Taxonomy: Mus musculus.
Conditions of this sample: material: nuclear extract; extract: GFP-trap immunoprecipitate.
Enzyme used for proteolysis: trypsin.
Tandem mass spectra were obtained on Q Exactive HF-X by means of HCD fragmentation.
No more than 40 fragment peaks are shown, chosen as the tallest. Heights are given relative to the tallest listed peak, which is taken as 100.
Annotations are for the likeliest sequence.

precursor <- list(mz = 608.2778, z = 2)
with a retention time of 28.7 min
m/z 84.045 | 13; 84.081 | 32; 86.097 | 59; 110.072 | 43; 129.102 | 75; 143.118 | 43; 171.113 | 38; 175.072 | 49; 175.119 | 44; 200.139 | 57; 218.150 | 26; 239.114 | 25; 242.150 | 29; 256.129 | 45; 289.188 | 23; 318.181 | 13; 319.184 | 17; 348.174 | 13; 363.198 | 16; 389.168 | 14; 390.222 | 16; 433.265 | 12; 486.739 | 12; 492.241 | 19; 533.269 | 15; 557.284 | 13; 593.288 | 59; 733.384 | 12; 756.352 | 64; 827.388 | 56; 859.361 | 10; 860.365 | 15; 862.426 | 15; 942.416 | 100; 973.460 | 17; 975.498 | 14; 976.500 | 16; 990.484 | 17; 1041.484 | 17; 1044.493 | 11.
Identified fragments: 942.416 (y(8)) | 756.352 (y(6)) | 593.288 (y(5)) | 827.388 (y(7)) | 175.072 (b(2)) | 256.129 (b(3)-H2O) | 175.119 (y(1)) | 492.241 (y(4)) | 1041.484 (y(9)) | 363.198 (y(3)) | 389.168 (b(4)) | 84.045 (immonium E-H2O)
Top hit: SSVDAYTESTR
Probability correct: 99%
Also possible: none
Elemental formula: C49H78N14O22
Calculated monoisotopic mass: 1214.5415 Da
Error: -0.4 ppm
Explained intensity: 42%
Cleavages seen: 8 of 10
Species: Mus musculus
Neutral mass: 1214.541 Da
Residues the ladder does not order: S9-T10